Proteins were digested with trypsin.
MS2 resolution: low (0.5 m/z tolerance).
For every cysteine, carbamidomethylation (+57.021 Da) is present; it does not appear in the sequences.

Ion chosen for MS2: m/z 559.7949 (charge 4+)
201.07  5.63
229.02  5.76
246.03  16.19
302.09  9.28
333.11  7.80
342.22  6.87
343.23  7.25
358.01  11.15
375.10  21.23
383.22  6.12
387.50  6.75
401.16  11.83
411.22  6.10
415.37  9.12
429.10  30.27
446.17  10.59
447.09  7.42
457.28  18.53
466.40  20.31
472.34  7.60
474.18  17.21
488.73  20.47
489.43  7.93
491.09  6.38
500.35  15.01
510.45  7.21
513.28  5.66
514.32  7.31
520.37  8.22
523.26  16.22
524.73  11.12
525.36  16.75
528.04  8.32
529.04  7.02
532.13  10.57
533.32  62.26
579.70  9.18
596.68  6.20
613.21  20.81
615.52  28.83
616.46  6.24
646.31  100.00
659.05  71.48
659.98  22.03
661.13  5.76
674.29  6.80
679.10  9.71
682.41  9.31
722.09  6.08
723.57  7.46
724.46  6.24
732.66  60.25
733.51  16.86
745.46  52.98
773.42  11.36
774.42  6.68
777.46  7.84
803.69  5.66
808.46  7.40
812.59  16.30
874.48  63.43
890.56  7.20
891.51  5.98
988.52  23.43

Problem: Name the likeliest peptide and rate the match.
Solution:
  SDVVVLCFSIANPNSLHHVK, probability 99%

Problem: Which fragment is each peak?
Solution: 229.02 y2-17; 246.03 y2; 302.09 b3; 401.16 b4; 466.40 y8^2; 488.73 y13^3; 500.35 b5; 520.37 y4; 523.26 y9^2; 579.70 y15^3; 613.21 b6; 615.52 y11^2; 659.05 y12^2; 732.66 y13^2; 773.42 b7; 774.42 b7 M+1; 812.59 y14^2